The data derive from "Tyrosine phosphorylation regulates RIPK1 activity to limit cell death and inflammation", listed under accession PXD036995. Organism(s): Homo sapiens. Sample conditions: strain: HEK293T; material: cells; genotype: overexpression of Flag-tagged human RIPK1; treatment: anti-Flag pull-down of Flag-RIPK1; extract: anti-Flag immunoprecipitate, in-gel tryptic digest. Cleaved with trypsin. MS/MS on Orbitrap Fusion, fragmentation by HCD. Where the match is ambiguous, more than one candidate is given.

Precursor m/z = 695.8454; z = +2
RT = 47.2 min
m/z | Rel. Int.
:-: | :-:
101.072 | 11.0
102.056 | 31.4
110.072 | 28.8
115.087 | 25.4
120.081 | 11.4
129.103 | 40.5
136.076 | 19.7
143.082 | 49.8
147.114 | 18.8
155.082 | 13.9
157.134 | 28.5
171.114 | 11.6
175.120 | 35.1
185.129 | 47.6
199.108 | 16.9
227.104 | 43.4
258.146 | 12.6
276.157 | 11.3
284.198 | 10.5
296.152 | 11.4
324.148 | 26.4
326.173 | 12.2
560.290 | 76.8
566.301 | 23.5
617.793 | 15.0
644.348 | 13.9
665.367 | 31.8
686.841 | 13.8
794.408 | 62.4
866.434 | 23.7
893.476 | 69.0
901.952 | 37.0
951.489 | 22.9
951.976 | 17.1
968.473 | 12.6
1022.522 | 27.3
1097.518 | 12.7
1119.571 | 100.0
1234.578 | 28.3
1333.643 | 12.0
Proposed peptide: AAEPEVEVEVYR - 90%
Modifications: none; Elemental formula: C61H95N15O22; Error: -1.0 ppm; Intensity explained: 57%; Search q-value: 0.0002; Neutral mass: 1389.676 Da; Order taken from the database: E9-Y11
Fragment matches: 1119.571 [y9], 560.290 [y9++], 893.476 [y7], 794.408 [y6], 143.082 [b2], 227.104 [EP internal], 175.120 [y1], 665.367 [y5], 102.056 [Imm-E], 1022.522 [y8], 115.087 [a2], 566.301 [y4], 136.076 [Imm-Y], 199.108 [EP-CO internal], 686.841 [p-H2O++], 326.173 [PEV internal]